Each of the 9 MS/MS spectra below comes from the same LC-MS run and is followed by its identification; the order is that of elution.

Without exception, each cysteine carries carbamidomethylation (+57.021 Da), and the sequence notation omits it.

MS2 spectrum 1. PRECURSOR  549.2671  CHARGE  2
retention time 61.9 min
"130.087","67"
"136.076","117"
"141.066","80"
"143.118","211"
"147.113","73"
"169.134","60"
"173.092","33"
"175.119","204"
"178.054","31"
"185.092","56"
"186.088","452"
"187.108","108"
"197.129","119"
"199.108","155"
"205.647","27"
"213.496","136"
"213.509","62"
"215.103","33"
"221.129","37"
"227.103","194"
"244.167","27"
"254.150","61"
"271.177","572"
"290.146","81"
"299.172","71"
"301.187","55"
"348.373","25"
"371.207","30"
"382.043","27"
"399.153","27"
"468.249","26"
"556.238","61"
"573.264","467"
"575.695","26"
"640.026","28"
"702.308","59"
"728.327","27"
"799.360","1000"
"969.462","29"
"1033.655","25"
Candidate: GAGLPEPGEDR - very high
Precursor error: +4.3 ppm | Bond coverage: 7 of 10 | Measured neutral mass: 1096.520 Da
Assigned peaks:
| m/z | ion |
|---|---|
| 175.119 | y1 |
| 186.088 | b3 |
| 199.108 | internal-PE-CO |
| 227.103 | internal-PE |
| 271.177 | a4 |
| 290.146 | y2 |
| 299.172 | b4 |
| 399.153 | internal-PGED |
| 556.238 | y5-NH3 |
| 573.264 | y5 |
| 702.308 | y6 |
| 799.360 | y7 |
| 969.462 | y9 |

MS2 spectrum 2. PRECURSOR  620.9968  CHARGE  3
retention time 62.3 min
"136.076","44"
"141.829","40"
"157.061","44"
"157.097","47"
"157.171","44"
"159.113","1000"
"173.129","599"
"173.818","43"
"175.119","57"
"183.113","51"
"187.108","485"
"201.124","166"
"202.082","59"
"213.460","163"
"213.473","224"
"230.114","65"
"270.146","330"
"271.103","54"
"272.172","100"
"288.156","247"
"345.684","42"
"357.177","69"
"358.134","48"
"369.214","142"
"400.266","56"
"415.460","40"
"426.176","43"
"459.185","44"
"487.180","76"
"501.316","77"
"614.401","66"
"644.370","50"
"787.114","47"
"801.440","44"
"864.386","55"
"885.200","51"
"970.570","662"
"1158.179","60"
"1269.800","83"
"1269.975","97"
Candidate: SVTVSSNSEPSTALTKPR - high
Precursor error: +5.2 ppm | Bond coverage: 8 of 17 | Measured neutral mass: 1859.969 Da
Assigned peaks:
| m/z | ion |
|---|---|
| 159.113 | a2 |
| 173.129 | internal-VT-CO |
| 175.119 | y1 |
| 183.113 | internal-VT-H2O |
| 187.108 | b2 |
| 201.124 | internal-VT |
| 202.082 | internal-SN |
| 270.146 | b3-H2O |
| 272.172 | y2 |
| 288.156 | b3 |
| 357.177 | internal-PSTA |
| 369.214 | b4-H2O |
| 400.266 | y3 |
| 501.316 | y4 |
| 614.401 | y5 |
| 970.570 | y9 |

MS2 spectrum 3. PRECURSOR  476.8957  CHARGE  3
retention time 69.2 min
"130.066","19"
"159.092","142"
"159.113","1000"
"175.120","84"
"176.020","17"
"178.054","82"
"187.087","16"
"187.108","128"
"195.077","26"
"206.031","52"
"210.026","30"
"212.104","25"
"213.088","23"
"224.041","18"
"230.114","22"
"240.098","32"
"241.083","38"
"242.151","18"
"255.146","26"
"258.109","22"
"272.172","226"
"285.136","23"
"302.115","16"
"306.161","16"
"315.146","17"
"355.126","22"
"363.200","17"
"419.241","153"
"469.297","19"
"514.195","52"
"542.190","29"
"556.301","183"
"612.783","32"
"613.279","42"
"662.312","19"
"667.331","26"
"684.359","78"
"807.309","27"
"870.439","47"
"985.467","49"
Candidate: SVQEDWQHFPR - very high
Precursor error: +4.9 ppm | Bond coverage: 8 of 10 | Measured neutral mass: 1427.665 Da
Assigned peaks:
| m/z | ion |
|---|---|
| 159.092 | immonium W |
| 159.113 | a2 |
| 175.120 | y1 |
| 187.108 | b2 |
| 230.114 | internal-QE-CO |
| 240.098 | internal-QE-H2O |
| 255.146 | y2-NH3 |
| 258.109 | internal-QE |
| 272.172 | y2 |
| 285.136 | internal-HF |
| 302.115 | internal-DW |
| 315.146 | internal-WQ |
| 419.241 | y3 |
| 556.301 | y4 |
| 612.783 | y9-H2O 2+ |
| 613.279 | y9-NH3 2+ |
| 662.312 | y10-H2O 2+ |
| 667.331 | y5-NH3 |
| 684.359 | y5 |
| 870.439 | y6 |
| 985.467 | y7 |

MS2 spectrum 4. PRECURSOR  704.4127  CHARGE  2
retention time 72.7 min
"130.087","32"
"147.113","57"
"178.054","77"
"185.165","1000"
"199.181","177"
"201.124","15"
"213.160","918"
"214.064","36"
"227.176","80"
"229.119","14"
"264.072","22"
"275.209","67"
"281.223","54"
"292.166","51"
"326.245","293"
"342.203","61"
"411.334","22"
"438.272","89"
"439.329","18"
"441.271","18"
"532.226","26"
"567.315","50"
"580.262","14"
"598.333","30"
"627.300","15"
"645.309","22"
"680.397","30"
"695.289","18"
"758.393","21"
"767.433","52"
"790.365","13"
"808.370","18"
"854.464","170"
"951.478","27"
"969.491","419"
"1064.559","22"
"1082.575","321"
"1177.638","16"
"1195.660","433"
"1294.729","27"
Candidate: IVLLDSSLEYKK - very high
Precursor error: +6.2 ppm | Bond coverage: 11 of 11 | Measured neutral mass: 1406.811 Da
Assigned peaks:
| m/z | ion |
|---|---|
| 130.087 | y1-NH3 |
| 147.113 | y1 |
| 185.165 | a2 |
| 199.181 | internal-LL-CO |
| 201.124 | internal-SL |
| 213.160 | b2 |
| 227.176 | internal-LL |
| 229.119 | internal-LD |
| 275.209 | y2 |
| 292.166 | internal-YK |
| 326.245 | b3 |
| 342.203 | internal-LLD |
| 411.334 | a4 |
| 438.272 | y3 |
| 439.329 | b4 |
| 441.271 | internal-VLLD |
| 567.315 | y4 |
| 598.333 | y10 2+ |
| 680.397 | y5 |
| 767.433 | y6 |
| 854.464 | y7 |
| 951.478 | y8-H2O |
| 969.491 | y8 |
| 1064.559 | y9-H2O |
| 1082.575 | y9 |
| 1177.638 | y10-H2O |
| 1195.660 | y10 |
| 1294.729 | y11 |

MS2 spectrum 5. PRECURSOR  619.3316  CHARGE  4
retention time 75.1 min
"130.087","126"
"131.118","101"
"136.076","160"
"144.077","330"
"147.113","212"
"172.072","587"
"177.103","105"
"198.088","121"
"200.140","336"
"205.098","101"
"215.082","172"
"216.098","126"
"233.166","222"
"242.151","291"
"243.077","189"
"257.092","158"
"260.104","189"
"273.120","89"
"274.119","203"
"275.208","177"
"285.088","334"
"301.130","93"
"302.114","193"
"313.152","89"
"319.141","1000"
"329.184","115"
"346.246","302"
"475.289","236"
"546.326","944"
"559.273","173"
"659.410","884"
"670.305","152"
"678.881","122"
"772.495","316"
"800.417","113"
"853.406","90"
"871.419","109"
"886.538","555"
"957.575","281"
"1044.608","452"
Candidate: NGFIQSLKDDPSQSANLLAEAKK - very high
Precursor error: +6.5 ppm | Bond coverage: 13 of 22 | Measured neutral mass: 2473.297 Da
Assigned peaks:
| m/z | ion |
|---|---|
| 130.087 | y1-NH3 |
| 144.077 | a2 |
| 147.113 | y1 |
| 172.072 | b2 |
| 177.103 | internal-GF-CO |
| 198.088 | internal-QS-H2O |
| 200.140 | internal-AK |
| 205.098 | internal-GF |
| 216.098 | internal-QS |
| 242.151 | internal-IQ |
| 273.120 | internal-SAN |
| 275.208 | y2 |
| 301.130 | b3-H2O |
| 302.114 | b3-NH3 |
| 313.152 | internal-PSQ |
| 319.141 | b3 |
| 329.184 | internal-IQS |
| 346.246 | y3 |
| 475.289 | y4 |
| 546.326 | y5 |
| 659.410 | y6 |
| 678.881 | y13 2+ |
| 772.495 | y7 |
| 886.538 | y8 |
| 957.575 | y9 |
| 1044.608 | y10 |

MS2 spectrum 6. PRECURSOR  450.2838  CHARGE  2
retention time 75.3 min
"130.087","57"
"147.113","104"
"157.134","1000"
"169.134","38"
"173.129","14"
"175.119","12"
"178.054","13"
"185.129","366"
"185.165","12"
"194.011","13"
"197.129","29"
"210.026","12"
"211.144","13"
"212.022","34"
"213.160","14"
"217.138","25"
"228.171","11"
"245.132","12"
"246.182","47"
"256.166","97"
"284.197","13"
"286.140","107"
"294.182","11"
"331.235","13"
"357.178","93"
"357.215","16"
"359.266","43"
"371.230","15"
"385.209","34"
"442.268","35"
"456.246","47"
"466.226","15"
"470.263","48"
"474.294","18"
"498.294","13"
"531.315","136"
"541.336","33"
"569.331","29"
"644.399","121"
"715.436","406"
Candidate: LAALAEALK - high
Precursor error: +4.8 ppm | Bond coverage: 5 of 8 | Measured neutral mass: 898.553 Da
Assigned peaks:
| m/z | ion |
|---|---|
| 130.087 | y1-NH3 |
| 147.113 | y1 |
| 157.134 | a2 |
| 185.129 | b2 |
| 228.171 | a3 |
| 256.166 | b3 |
| 331.235 | y3 |
| 385.209 | internal-ALAE |
| 442.268 | y4-H2O |
| 531.315 | y5 |
| 541.336 | a6 |
| 569.331 | b6 |
| 644.399 | y6 |
| 715.436 | y7 |

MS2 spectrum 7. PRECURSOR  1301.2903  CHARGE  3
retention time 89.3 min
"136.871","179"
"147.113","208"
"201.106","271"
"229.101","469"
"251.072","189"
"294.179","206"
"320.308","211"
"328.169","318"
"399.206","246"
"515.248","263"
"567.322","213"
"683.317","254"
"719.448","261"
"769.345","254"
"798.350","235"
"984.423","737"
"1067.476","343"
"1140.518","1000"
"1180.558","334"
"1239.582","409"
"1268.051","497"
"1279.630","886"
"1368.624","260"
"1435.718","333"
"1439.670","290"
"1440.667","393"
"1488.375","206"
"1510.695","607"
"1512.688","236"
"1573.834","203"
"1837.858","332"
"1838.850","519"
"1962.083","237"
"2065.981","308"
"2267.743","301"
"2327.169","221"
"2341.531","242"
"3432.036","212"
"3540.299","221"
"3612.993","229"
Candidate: IQAEHSESGQLVGVDLNTGEPMVAAEVGVWDNYCVK - high
Precursor error: +4.9 ppm | Bond coverage: 14 of 35 | Measured neutral mass: 3900.849 Da
Assigned peaks:
| m/z | ion |
|---|---|
| 147.113 | y1 |
| 201.106 | internal-PM-CO |
| 229.101 | internal-PM |
| 328.169 | internal-PMV |
| 399.206 | internal-PMVA |
| 683.317 | y5 |
| 798.350 | y6 |
| 984.423 | y7 |
| 1067.476 | b10 |
| 1140.518 | y9 |
| 1180.558 | b11 |
| 1239.582 | y10 |
| 1279.630 | b12 |
| 1368.624 | y11 |
| 1435.718 | b14 |
| 1439.670 | y12 |
| 1440.667 | y12 M+1 |
| 1510.695 | y13 |
| 1837.858 | y16 |
| 1838.850 | y16 M+1 |

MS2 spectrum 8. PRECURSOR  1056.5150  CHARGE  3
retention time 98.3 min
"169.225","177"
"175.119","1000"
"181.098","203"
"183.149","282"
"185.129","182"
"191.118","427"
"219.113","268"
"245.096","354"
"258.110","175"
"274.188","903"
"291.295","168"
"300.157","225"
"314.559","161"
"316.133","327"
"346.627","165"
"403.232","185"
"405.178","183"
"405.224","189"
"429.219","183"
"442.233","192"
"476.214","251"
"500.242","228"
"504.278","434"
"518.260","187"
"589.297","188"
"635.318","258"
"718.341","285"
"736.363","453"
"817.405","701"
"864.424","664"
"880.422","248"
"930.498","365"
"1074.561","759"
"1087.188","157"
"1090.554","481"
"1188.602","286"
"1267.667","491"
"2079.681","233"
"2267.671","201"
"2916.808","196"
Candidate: AFADALEVIPM(+15.99)ALSENSGM(+15.99)NPIQTMTEVR - very high
Precursor error: +7.8 ppm | Bond coverage: 16 of 28 | Measured neutral mass: 3166.523 Da
Assigned peaks:
| m/z | ion |
|---|---|
| 175.119 | y1 |
| 185.129 | internal-AL |
| 191.118 | a2 |
| 219.113 | b2 |
| 245.096 | internal-PM(+15.99) |
| 258.110 | internal-ADA |
| 274.188 | y2 |
| 300.157 | internal-DAL |
| 316.133 | internal-PM(+15.99)A |
| 403.232 | y3 |
| 405.178 | b4 |
| 429.219 | internal-IPM(+15.99)A |
| 476.214 | b5 |
| 504.278 | y4 |
| 589.297 | b6 |
| 635.318 | y5 |
| 718.341 | b7 |
| 736.363 | y6 |
| 817.405 | b8 |
| 864.424 | y7 |
| 930.498 | b9 |
| 1074.561 | y9 |
| 1188.602 | y10 |

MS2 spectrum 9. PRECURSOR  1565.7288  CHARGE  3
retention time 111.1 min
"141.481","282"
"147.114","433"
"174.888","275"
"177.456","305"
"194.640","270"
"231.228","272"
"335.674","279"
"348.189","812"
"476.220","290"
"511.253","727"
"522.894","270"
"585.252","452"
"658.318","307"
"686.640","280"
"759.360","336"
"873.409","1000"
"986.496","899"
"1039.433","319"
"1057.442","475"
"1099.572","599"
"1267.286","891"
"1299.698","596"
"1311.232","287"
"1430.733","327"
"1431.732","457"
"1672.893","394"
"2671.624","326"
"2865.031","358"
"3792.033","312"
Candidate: PEETQTQDQPM(+15.99)EEEEVETFAFQAEIAQLMSLIINTFYSNK - high
Precursor error: +1.7 ppm | Bond coverage: 12 of 39 | Measured neutral mass: 4694.165 Da
Assigned peaks:
| m/z | ion |
|---|---|
| 147.114 | y1 |
| 348.189 | y3 |
| 511.253 | y4 |
| 585.252 | b5 |
| 658.318 | y5 |
| 759.360 | y6 |
| 873.409 | y7 |
| 986.496 | y8 |
| 1039.433 | b9-H2O |
| 1057.442 | b9 |
| 1099.572 | y9 |
| 1299.698 | y11 |
| 1430.733 | y12 |
| 1431.732 | y12 M+1 |

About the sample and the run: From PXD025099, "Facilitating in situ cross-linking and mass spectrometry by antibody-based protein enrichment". The sample is from Homo sapiens. Living human cells cross-linked in situ (formaldehyde or DSS, or none), lysed, CCT immunoprecipitated with antibody, digested with trypsin; LC-MS/MS on Q Exactive HF, cross-linked peptide identification. Experimental condition: treatment: no cross-linker; extract: anti-CCT antibody immunoprecipitation. Digested with trypsin. MS instrument: Q Exactive HF | fragmentation: HCD.